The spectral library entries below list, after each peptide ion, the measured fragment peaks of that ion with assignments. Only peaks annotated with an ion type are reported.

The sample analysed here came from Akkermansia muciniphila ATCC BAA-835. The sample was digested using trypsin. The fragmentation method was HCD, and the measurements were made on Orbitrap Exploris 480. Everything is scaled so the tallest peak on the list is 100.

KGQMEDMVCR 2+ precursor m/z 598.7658
Masse 101.0712, Int. 3 "imm. Q"
Masse 101.1073, Int. 7 "a1"
Masse 112.0868, Int. 4 "imm. R-NH3"
Masse 169.0975, Int. 4 "b2-NH3"
Masse 175.1190, Int. 27 "y1"
Masse 186.0879, Int. 4 "internal-GQ"
Masse 186.1230, Int. 8 "b2"
Masse 278.1275, Int. 6 "y2"
Masse 297.1550, Int. 7 "b3-NH3"
Masse 314.1826, Int. 6 "b3"
Masse 377.1944, Int. 5 "y3"
Masse 445.2245, Int. 3 "b4"
Masse 497.1964, Int. 7 "y8-H2O 2+"
Masse 508.2372, Int. 28 "y4"
Masse 589.7665, Int. 5 "precursor-H2O 2+"
Masse 590.2530, Int. 27 "precursor-NH3 2+"
Masse 623.2626, Int. 16 "y5"
Masse 689.2866, Int. 9 "b6"
Masse 752.3043, Int. 28 "y6"
Masse 820.3332, Int. 5 "b7"
Masse 883.3468, Int. 42 "y7"
Masse 919.4043, Int. 4 "b8"
Masse 993.4005, Int. 4 "y8-H2O"
Masse 1011.4051, Int. 17 "y8"
Masse 1068.4203, Int. 100 "y9"
Conf.: 99%

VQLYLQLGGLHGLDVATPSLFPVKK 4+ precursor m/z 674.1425
Masse 101.0711, Int. 14 "imm. Q"
Masse 120.0810, Int. 26 "imm. F"
Masse 129.1022, Int. 51 "y1-H2O"
Masse 136.0757, Int. 34 "imm. Y"
Masse 147.1122, Int. 12 "y1"
Masse 201.1239, Int. 18 "internal-SL"
Masse 211.1081, Int. 27 "b2-NH3"
Masse 228.1344, Int. 100 "b2"
Masse 242.1506, Int. 19 "internal-QL"
Masse 249.1596, Int. 40 "internal-LY-CO"
Masse 275.2088, Int. 11 "y2"
Masse 277.1549, Int. 33 "internal-LY"
Masse 325.2232, Int. 15 "internal-PVK"
Masse 341.2193, Int. 29 "b3"
Masse 405.2159, Int. 13 "internal-QLY"
Masse 458.2874, Int. 83 "y8 2+"
Masse 471.3303, Int. 43 "y4"
Masse 518.2963, Int. 12 "internal-QLYL"
Masse 618.3974, Int. 23 "y5"
Masse 731.4783, Int. 10 "y6"
Masse 745.4177, Int. 11 "b6"
Masse 754.4105, Int. 16 "b14 2+"
Masse 818.5160, Int. 23 "y7"
Masse 915.5698, Int. 92 "y8"
Masse 918.5258, Int. 21 "y18 2+"
Masse 975.0626, Int. 26 "y19 2+"
Masse 1016.6096, Int. 16 "y9"
Masse 1030.5885, Int. 14 "y20-NH3 2+"
Masse 1039.1010, Int. 13 "y20 2+"
Masse 1087.6599, Int. 12 "y10"
Masse 1095.6448, Int. 15 "y21 2+"
Conf.: 99%

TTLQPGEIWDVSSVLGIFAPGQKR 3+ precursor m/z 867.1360
Masse 101.0710, Int. 11 "imm. Q"
Masse 120.0808, Int. 19 "imm. F"
Masse 159.0922, Int. 13 "imm. W"
Masse 175.1224, Int. 12 "y1"
Masse 185.0924, Int. 13 "b2-H2O"
Masse 203.1028, Int. 18 "b2"
Masse 242.1502, Int. 20 "internal-LQ"
Masse 284.1245, Int. 10 "internal-PGE"
Masse 298.1765, Int. 27 "b3-H2O"
Masse 316.1882, Int. 6 "b3"
Masse 397.2090, Int. 11 "internal-PGEI"
Masse 444.2510, Int. 10 "b4"
Masse 585.3497, Int. 28 "y5"
Masse 656.3896, Int. 15 "y6"
Masse 803.4548, Int. 26 "y7"
Masse 880.4825, Int. 12 "y16 2+"
Masse 916.5433, Int. 7 "y8"
Masse 973.5585, Int. 35 "y9"
Masse 1078.5837, Int. 100 "y20 2+"
Masse 1086.6417, Int. 25 "y10"
Masse 1133.5887, Int. 7 "y21-H2O 2+"
Masse 1134.0936, Int. 10 "y21-NH3 2+"
Masse 1272.7365, Int. 6 "y12"
Masse 1359.7822, Int. 15 "y13"
Masse 1458.8538, Int. 6 "y14"
Conf.: 99%